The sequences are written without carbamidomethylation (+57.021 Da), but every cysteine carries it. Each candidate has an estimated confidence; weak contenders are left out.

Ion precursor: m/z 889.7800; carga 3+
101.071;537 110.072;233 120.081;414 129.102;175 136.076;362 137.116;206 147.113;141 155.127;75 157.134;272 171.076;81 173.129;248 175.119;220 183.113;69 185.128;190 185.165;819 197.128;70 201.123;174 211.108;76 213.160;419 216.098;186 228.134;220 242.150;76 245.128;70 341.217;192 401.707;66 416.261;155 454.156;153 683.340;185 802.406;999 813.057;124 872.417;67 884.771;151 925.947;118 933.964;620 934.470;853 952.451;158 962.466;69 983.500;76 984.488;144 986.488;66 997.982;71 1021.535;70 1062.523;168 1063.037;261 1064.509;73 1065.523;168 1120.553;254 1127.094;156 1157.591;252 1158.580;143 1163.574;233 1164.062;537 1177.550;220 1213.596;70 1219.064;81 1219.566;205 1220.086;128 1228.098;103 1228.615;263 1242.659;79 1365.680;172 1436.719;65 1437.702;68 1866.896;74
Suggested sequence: LVQSDGTVPFWAHAGNAIPSSDQIR via the M+1 peak
Confidence in the match: highly likely
Runners-up: LVQ[Deamidated]SDGTVPFWAHAGNAIPSSDQIR (less likely)
Either deamidation, or the instrument picked a heavier isotope.
Mods: none
Formula: C118H180N34O37
Calculated mass: 2665.3249 Da
Intensity explained: 67%
Bond coverage: 12 of 24
Source protein: Protein ERGIC-53 (LMAN1, P49257)
Assigned peaks, assuming the first: y1+ 175.119, y3+ 416.261, y7+ 802.406, y7++ 401.707, y11+ 1157.591, y12+ 1228.615, y13+ 1365.680, y13++ 683.340, y14+ 1436.719, y17+ 1866.896, y17++ 933.964, y18++ 983.500, y20++ 1062.523, y22++ 1163.574, b2+ 213.160, b3+ 341.217, y23-NH3++ 1219.064, b11-NH3+ 1213.596, a2+ 185.165, AI-CO internal 157.134, TV-CO internal 173.129, TV-H2O internal 183.113, AI internal 185.128, VP internal 197.128, TV internal 201.123, QS internal 216.098, VQ internal 228.134, QI internal 242.150, PF internal 245.128, imm Q 101.071, imm H 110.072, imm F 120.081, y17++ iso1 934.470, y23-NH3++ iso1 1219.566

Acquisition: Sample source (organism): Homo sapiens. Sample conditions: material: formalin-fixed paraffin-embedded tumor tissue; clinical group: diffuse large B-cell lymphoma; mixed: patient tumor and super-SILAC cell line standard; extract: tryptic peptides, strong anion exchange fractionation. These are HCD spectra.